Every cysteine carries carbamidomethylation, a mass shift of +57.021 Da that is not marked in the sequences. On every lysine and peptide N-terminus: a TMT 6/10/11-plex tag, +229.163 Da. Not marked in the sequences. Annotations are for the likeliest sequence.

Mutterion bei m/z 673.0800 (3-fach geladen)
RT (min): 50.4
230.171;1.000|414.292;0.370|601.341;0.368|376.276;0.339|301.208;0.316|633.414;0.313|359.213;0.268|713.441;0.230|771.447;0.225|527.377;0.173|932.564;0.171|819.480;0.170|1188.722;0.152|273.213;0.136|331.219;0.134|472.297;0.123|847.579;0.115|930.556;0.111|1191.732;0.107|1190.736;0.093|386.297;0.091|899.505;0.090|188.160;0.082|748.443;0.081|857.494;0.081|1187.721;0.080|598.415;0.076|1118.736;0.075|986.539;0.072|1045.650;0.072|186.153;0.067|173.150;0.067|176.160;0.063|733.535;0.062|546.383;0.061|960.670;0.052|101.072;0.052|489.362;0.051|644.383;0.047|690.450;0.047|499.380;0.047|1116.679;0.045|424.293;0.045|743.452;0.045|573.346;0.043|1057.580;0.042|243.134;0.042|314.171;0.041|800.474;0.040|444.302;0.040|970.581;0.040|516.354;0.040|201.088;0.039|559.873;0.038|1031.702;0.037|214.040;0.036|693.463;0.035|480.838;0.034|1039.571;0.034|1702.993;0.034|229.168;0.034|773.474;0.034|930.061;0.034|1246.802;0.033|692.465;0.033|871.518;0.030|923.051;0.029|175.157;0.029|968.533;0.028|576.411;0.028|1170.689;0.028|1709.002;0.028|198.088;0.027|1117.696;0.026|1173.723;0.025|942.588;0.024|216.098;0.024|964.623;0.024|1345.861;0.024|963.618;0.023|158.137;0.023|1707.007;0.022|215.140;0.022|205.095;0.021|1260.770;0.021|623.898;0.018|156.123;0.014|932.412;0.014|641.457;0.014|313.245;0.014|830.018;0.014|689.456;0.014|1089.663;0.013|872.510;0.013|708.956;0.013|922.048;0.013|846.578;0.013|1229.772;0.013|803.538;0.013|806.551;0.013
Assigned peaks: 376.276: y1 +K, 733.535: y2 +K, 847.579: y3 +N, 424.293: y3²⁺, 960.670: y4 +I, 480.838: y4²⁺, 1031.702: y5 +A, 516.354: y5²⁺, 1118.736: y6 +S, 559.873: y6²⁺, 1246.802: y7 +Q, 623.898: y7²⁺, 1345.861: y8 +V, 708.956: y9²⁺ +A, 773.474: y10²⁺ +E, 830.018: y11²⁺ +L, 359.213: b1 +E, 472.297: b2 +L, 601.341: b3 +E, 771.447: b5 +AV, 899.505: b6 +Q, 986.539: b7 +S, 1057.580: b8 +A, 1229.772: y7-NH3, 968.533: b7-H2O, 1039.571: b8-H2O, 331.219: a1, 444.302: a2, 573.346: a3, 743.452: a5, 314.171: internal LEA, 101.072: imm Q, 230.171: cleaved tag
Top hit: ELEAVQSAINKK
How sure: secure, 99%
Next best: nothing close
Elemental formula: C81[13C]12H160N19[15N]3O26
Calculated mass: 2016.2188 Da
Explained intensity: 45%
Bond coverage: 11 of 11
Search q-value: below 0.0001
From protein: Titin (Ttn, A2ASS6)
Organism: Mus musculus
Order not fixed by the main ion series: none
Apparently also in the isolation window: ALIADSGLK (2+, m/z 673.43): 414.292: b2, 489.362: y2, 527.377: b3, 546.383: y3, 598.415: b4, 633.414: y4, 713.441: b5, 748.443: y5, 800.474: b6, 819.480: y6, 857.494: b7, 932.564: y7, 970.581: b8, 1045.650: y8

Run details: organism=Mus musculus. The sample: material: skeletal muscle. For digestion, trypsin was used. Acquisition instrument: Q Exactive HF.